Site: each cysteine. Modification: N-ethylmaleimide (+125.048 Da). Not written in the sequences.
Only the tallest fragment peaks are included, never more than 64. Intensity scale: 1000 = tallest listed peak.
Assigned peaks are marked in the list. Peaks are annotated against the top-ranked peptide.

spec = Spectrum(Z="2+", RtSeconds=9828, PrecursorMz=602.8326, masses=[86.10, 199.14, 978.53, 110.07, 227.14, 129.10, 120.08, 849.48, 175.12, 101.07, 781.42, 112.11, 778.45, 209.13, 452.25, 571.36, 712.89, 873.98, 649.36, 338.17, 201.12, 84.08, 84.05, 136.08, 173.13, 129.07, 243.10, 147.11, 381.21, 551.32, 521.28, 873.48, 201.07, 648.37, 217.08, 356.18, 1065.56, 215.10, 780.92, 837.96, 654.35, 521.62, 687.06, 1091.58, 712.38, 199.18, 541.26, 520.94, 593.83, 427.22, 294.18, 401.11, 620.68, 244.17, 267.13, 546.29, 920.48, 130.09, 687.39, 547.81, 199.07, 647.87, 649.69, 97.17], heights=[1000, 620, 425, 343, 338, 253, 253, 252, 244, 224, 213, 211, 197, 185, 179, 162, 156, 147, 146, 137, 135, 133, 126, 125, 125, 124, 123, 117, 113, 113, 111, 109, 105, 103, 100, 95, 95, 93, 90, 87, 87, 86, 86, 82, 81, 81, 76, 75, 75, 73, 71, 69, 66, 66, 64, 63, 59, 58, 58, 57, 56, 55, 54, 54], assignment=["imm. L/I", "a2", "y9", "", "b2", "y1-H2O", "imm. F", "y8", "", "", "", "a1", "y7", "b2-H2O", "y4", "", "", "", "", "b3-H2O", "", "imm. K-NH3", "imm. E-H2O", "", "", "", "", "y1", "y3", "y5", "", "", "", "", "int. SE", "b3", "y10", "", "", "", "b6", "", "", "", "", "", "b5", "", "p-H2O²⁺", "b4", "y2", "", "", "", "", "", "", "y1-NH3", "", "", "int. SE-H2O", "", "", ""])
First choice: (+26)-ISEANLVASFK - more likely than not, 80%
Observed mass: 1203.651 Da

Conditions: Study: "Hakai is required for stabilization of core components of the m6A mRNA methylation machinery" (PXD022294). The origin of the sample is Drosophila melanogaster. Conditions of this sample: strain: S2R+; material: cells; genotype: control knockdown (lacZ dsRNA). The protease used was trypsin. Instrument used: Q Exactive Plus. Fragmentation used: HCD.